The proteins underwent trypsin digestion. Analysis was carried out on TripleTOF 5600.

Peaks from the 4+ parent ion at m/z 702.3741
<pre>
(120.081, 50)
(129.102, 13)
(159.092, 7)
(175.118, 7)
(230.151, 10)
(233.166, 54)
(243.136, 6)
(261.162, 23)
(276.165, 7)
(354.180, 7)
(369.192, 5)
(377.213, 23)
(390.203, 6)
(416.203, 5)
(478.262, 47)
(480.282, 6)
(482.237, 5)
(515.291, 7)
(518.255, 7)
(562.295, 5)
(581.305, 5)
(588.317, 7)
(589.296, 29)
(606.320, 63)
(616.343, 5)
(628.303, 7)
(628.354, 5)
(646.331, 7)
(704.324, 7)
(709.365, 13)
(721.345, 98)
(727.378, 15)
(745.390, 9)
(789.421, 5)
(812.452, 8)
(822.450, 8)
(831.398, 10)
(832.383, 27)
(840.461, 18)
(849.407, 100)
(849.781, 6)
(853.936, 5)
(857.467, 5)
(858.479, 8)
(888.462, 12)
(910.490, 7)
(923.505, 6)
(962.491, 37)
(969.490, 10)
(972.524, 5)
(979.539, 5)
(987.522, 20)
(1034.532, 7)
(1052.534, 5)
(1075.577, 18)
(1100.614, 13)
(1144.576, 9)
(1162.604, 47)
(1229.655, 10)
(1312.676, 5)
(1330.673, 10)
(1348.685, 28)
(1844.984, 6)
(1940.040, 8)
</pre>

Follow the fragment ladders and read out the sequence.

With m/z 702.3741 and charge 4+, the precursor has a neutral mass of 2805.467 Da.

The y-ion series, read from the C-terminus, with a start of 19.018 (water plus a proton):
y1 175.118: +156.100 = R
y2 276.165: +101.047 = T
y3 377.213: +101.048 = T
y4 478.262: +101.049 = T
y5 606.320: +128.058 = Q
y6 721.345: +115.025 = D
y7 849.407: +128.062 = Q
y8 962.491: +113.084 = L/I
y9 1075.577: +113.086 = L/I
y10 1162.604: +87.027 = S
y11 1348.685: +186.081 = W
Remaining mass between the last y ion and MH+: 1457.79 = an open gap

Start at 1.007 (a proton) and follow the b series from the N-terminus:
b2 261.162: +260.155 = a gap that fits F + L/I (order open)
b3 390.203: +129.041 = E
b4 518.255: +128.052 = Q
b5 646.331: +128.076 = Q
b7 888.462: +242.131 = a gap that fits E + L/I, or K + N (order open)
b8 987.522: +99.060 = V
b9 1100.614: +113.092 = L/I
b10 1229.655: +129.041 = E
b? 1844.984: +615.329 = an open gap

Joining the ladders at b 1229.655 and y 1348.685: 229.14 = a gap that fits K + T (order open)

Reading, N- to C-terminus: <260.155>EQQ<242.131>VLE<229.14>WSLLQDQTTTR (unresolved stretches are given as masses). Each L may be isoleucine.

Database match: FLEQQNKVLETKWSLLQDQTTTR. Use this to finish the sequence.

Gap 260.155 -> FL (260.152)
Gap 242.131 -> NK (242.138)
Gap 229.14 -> TK (229.143)
Peptide mass: 2805.466 Da (calculated).

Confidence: 0.99
Peak labels: 849.407 [y7+], 721.345 [y6+], 606.320 [y5+], 233.166 [a2+], 120.081 [imm F], 478.262 [y4+], 1162.604 [y10+], 962.491 [y8+], 589.296 [y5-NH3+], 1348.685 [y11+], 832.383 [y7-NH3+], 377.213 [y3+], 261.162 [b2+], 987.522 [b8+], 1075.577 [y9+], 1100.614 [b9+], 888.462 [b7+], 1330.673 [y11-H2O+], 1229.655 [b10+], 230.151 [internal TK], 831.398 [y7-H2O+], 1144.576 [y10-H2O+], 1940.040 [b16-H2O+], 159.092 [imm W], 910.490 [y15++], 276.165 [y2+], 588.317 [y5-H2O+], 175.118 [y1+], 628.303 [b5-H2O+], 518.255 [b4+], 646.331 [b5+], 704.324 [y6-NH3+], 243.136 [internal LE], 1844.984 [b15+], 390.203 [b3+], 857.467 [b14-H2O++], 979.539 [b16++], 1312.676 [b11-H2O+], 853.936 [y14++], 416.203 [y7-H2O++], 789.421 [y13++]